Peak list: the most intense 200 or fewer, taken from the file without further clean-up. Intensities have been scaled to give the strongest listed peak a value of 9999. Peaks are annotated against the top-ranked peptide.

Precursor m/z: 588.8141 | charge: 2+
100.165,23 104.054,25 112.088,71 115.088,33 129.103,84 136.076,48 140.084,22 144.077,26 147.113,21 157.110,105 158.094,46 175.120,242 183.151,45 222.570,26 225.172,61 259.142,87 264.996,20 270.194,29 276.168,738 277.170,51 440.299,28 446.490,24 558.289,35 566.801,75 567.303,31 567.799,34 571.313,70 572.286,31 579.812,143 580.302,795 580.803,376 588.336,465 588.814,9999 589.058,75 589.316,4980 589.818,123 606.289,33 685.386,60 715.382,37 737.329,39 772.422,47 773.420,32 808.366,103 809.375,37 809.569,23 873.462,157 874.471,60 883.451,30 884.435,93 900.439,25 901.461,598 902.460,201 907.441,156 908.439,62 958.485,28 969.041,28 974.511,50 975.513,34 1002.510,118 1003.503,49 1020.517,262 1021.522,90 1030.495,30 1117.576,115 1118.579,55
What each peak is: y1 +R = 175.120, y2 +T = 276.168, y5 +NSE = 606.289, y6 +M = 737.329, y7 +A = 808.366, y8 +V = 907.441, y9 +I = 1020.517, b2 +RI = 270.194, b4 +VA = 440.299, b6 +MN = 685.386, b7 +S = 772.422, b8 +E = 901.461, b9 +T = 1002.510, y1-H2O = 157.110, y1-NH3 = 158.094, y2-NH3 = 259.142, b8-H2O = 883.451, b8-NH3 = 884.435, a8 = 873.462, a9 = 974.511, parent-H2O++ = 579.812, parent-NH3++ = 580.302, parent++ = 588.814, imm M = 104.054, imm R-NH3 = 112.088, y2 13C = 277.170, parent-NH3++ 13C = 580.803, parent++ 13C = 589.316, parent++ 13C2 = 589.818, b7 13C = 773.420, y7 13C = 809.375, a8 13C = 874.471, b8 13C = 902.460, y8 13C = 908.439, a9 13C = 975.513, y9 13C = 1021.522
Top hit: RIVAMNSETR, probability 99%
PTMs: none | Elemental formula: C47H85N17O16S | Calculated monoisotopic mass: 1175.6081 Da | Observed mass: 1175.614 Da

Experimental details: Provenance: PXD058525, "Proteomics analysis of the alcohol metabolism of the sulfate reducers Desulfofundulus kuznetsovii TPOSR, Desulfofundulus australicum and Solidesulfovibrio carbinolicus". Peptides were generated by digestion with trypsin. Precursors were fragmented using HCD; instrument: Orbitrap Exploris 480.